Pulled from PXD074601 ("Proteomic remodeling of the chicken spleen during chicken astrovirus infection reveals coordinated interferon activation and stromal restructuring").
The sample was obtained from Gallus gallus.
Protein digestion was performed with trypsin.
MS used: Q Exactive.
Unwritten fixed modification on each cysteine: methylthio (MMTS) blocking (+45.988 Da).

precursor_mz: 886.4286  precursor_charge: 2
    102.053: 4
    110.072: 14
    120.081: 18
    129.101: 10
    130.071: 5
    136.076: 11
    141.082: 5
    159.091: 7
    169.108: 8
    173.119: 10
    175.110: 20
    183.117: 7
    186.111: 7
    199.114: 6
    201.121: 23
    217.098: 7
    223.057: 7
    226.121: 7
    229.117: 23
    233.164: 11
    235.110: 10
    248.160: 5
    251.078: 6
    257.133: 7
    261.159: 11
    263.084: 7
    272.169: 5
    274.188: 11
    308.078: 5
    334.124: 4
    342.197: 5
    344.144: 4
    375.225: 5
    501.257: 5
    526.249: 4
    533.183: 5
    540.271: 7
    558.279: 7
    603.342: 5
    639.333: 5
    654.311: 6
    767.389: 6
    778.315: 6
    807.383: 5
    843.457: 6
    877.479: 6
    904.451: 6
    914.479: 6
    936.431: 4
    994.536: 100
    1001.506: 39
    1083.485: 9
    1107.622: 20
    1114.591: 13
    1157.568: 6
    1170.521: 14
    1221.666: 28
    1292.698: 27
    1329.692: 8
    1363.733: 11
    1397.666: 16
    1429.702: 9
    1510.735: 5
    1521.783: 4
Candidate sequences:
* TCGTAANLPFFTVEVR (0.99)
Monoisotopic mass: 1770.8433 Da
Intensity explained: 36%
Protein: VWFD domain-containing protein (LOC429249, A0A8V0X6K1)
Residues: 485-500
Taxon: Gallus gallus
Neutral mass: 1770.843 Da
Fragment assignments:
    102.053: 4 [imm. E]
    110.072: 14 [?]
    120.081: 18 [imm. F]
    129.101: 10 [?]
    130.071: 5 [?]
    136.076: 11 [?]
    141.082: 5 [?]
    159.091: 7 [?]
    169.108: 8 [?]
    173.119: 10 [?]
    175.110: 20 [?]
    183.117: 7 [?]
    186.111: 7 [?]
    199.114: 6 [?]
    201.121: 23 [?]
    217.098: 7 [?]
    223.057: 7 [a2]
    226.121: 7 [?]
    229.117: 23 [?]
    233.164: 11 [?]
    235.110: 10 [?]
    248.160: 5 [?]
    251.078: 6 [?]
    257.133: 7 [?]
    261.159: 11 [?]
    263.084: 7 [?]
    272.169: 5 [?]
    274.188: 11 [y2]
    308.078: 5 [b3]
    334.124: 4 [?]
    342.197: 5 [?]
    344.144: 4 [?]
    375.225: 5 [?]
    501.257: 5 [?]
    526.249: 4 [?]
    533.183: 5 [b6-H2O]
    540.271: 7 [?]
    558.279: 7 [?]
    603.342: 5 [y5]
    639.333: 5 [?]
    654.311: 6 [?]
    767.389: 6 [?]
    778.315: 6 [b8]
    807.383: 5 [?]
    843.457: 6 [?]
    877.479: 6 [?]
    904.451: 6 [?]
    914.479: 6 [?]
    936.431: 4 [?]
    994.536: 100 [y8]
    1001.506: 39 [?]
    1083.485: 9 [?]
    1107.622: 20 [y9]
    1114.591: 13 [?]
    1157.568: 6 [?]
    1170.521: 14 [?]
    1221.666: 28 [y10]
    1292.698: 27 [y11]
    1329.692: 8 [?]
    1363.733: 11 [y12]
    1397.666: 16 [?]
    1429.702: 9 [?]
    1510.735: 5 [?]
    1521.783: 4 [y14]
Likely also present: DLLDTVLPHLYNETK (2+), giving b2 229.12, y2 248.16, b5 558.28, y5 654.31, y6 767.39, y7 904.45, y8 1001.51, y9 1114.59